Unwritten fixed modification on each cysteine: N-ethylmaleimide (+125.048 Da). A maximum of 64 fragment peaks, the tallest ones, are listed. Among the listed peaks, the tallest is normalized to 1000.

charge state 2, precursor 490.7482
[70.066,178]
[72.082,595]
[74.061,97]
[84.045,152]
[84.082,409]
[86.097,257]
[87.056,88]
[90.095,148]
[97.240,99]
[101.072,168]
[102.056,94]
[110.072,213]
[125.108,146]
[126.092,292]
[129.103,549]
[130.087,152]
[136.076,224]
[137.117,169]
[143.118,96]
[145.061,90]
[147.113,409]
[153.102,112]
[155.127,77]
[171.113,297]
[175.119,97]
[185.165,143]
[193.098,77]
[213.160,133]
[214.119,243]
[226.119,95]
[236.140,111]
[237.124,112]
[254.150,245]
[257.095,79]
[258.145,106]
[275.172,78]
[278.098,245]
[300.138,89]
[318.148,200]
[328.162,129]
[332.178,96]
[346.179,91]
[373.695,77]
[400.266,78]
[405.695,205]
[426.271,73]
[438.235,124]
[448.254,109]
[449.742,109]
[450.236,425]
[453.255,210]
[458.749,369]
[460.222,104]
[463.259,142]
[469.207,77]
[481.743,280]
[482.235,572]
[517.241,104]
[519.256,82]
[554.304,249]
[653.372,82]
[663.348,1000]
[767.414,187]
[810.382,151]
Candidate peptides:
1. [+42.0106]-KM[+15.9949]PQYQK | 90%
Modified residues: acetylation on the N-terminus and oxidation on M2 | Chemical formula: C43H69N11O13S | Matched intensity: 52% | Bonds covered: 5 of 6 | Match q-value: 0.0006 | Protein's organism: Drosophila melanogaster | Neutral mass: 979.482 Da | Order not fixed by the main ion series: P3-Q4
Explained peaks: y1 at 147.113; y2 at 275.172; y3 at 438.235; y5 at 663.348; y5++ at 332.178; y6 at 810.382; y6++ at 405.695; b1 at 171.113; b2 at 318.148; y1-H2O at 129.103; y1-NH3 at 130.087; y2-NH3 at 258.145; y6-CH4SO++ at 373.695; b2-CH4SO at 254.150; b2-H2O at 300.138; a1 at 143.118; prec-CH4SO++ at 458.749; prec-H2O++ at 481.743; prec-NH3++ at 482.235; internal PQYQ at 517.241; imm. P at 70.066; imm. Q-NH3 at 84.045; imm. K-NH3 at 84.082; imm. Q at 101.072; imm. Y at 136.076

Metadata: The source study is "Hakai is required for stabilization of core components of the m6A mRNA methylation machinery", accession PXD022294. The material is from Drosophila melanogaster. For digestion, trypsin was used. Spectra were acquired by HCD fragmentation; the instrument was Q Exactive Plus.